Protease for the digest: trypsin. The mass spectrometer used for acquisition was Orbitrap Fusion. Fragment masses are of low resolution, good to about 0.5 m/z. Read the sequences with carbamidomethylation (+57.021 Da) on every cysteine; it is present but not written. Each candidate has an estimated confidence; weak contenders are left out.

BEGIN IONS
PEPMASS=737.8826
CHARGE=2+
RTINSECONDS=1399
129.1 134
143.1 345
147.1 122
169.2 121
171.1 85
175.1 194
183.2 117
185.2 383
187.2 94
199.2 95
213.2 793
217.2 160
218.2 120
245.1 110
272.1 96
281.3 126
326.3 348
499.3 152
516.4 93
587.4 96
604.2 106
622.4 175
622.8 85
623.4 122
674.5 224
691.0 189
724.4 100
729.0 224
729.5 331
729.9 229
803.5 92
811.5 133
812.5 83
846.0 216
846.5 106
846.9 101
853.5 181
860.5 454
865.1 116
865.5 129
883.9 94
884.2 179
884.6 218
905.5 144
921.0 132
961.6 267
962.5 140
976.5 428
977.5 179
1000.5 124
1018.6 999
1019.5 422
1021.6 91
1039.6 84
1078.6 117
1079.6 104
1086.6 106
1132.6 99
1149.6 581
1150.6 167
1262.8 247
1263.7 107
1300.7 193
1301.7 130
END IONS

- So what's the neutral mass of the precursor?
  (m/z − 1.00728) × 2 = 1473.751 Da.

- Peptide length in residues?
  It has 12 residues.

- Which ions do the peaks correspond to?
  {"143.1": "b(2)", "175.1": "y(1)", "272.1": "y(2)-NH3", "499.3": "b(5)", "622.4": "y(4)", "724.4": "b(7)", "729.0": "prec-H2O²⁺", "853.5": "b(8)", "976.5": "y(7)", "977.5": "y(7)+i", "1021.6": "b(9)-H2O", "1039.6": "b(9)", "1132.6": "y(8)", "1300.7": "b(11)", "1301.7": "b(11)+i"}

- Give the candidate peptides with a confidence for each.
  AAISRPQEWFNR
ID confidence: 0.99
Other contenders: none close

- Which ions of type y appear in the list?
  y1, y4, y7 and y8.

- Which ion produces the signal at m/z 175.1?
  The ion y(1) accounts for m/z 175.1: the last residue (R), charge 1+.

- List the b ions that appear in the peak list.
  b2, b5, b7, b8, b9 and b11.